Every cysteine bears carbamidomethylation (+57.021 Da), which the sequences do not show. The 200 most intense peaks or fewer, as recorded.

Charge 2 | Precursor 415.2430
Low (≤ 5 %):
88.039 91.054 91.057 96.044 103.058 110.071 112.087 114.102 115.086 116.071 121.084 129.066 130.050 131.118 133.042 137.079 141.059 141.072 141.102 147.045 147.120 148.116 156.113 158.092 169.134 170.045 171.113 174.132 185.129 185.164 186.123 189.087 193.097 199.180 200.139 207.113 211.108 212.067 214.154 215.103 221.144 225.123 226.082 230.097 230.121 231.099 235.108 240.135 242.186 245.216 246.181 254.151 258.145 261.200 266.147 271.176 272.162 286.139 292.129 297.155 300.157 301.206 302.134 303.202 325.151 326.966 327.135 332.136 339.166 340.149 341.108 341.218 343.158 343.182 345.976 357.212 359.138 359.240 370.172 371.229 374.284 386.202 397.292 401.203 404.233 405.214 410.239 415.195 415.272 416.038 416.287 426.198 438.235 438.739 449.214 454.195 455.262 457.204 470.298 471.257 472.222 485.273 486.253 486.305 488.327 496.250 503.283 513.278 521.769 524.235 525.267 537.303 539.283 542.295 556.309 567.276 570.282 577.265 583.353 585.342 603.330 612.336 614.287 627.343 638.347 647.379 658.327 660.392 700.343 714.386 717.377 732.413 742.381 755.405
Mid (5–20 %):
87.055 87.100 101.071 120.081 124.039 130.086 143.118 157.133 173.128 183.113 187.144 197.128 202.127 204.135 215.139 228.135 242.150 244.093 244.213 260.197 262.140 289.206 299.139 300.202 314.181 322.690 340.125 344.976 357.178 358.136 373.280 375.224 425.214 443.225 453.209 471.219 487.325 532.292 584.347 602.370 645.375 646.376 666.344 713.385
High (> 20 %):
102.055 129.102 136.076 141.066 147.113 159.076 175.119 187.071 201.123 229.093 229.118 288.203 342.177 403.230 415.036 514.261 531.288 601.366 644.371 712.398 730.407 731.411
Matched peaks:
  87.06 N immonium
  102.06 E immonium
  103.06 E immonium iso1
  129.10 y1-H2O
  130.09 y1-NH3
  147.11 y1
  148.12 y1 iso1
  201.12 a2
  202.13 a2 iso1
  211.11 b2-H2O
  229.12 b2
  230.12 b2 iso1
  242.19 y2-H2O
  260.20 y2
  261.20 y2 iso1
  325.15 b3-H2O
  340.13 internal ENN-H2O
  341.22 internal NLL
  342.18 internal NNL
  343.16 b3
  343.18 internal NNL iso1
  358.14 internal ENN
  359.14 internal ENN iso1
  373.28 y3
  374.28 y3 iso1
  455.26 internal NNLL
  457.20 b4
  470.30 y4-NH3
  471.22 internal ENNL
  472.22 internal ENNL iso1
  487.33 y4
  488.33 y4 iso1
  542.30 a5
  570.28 b5
  601.37 y5
  602.37 y5 iso1
  666.34 b6-NH3
  712.40 y6-H2O
  713.39 y6-NH3
  714.39 y6-NH3 iso1
  730.41 y6
  731.41 y6 iso1
  732.41 y6 iso2
ID: VENNLLK (secure)
Chemical formula: C36H64N10O12; Monoisotopic mass: 828.4705 Da; Precursor mass error: +1.1 ppm; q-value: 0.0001; Neutral mass: 828.471 Da

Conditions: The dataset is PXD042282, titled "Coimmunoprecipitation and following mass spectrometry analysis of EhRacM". The biological source of the sample is Entamoeba histolytica HM-1:IMSS. Sample conditions: strain: HM-1:IMSS; material: trophozoites; genotype: empty vector (pEhEx-HA mock); treatment: DSP crosslinking; medium: BIS medium; extract: anti-HA co-immunoprecipitation eluate. Cleaved with trypsin. Spectra were acquired on Orbitrap Fusion Lumos.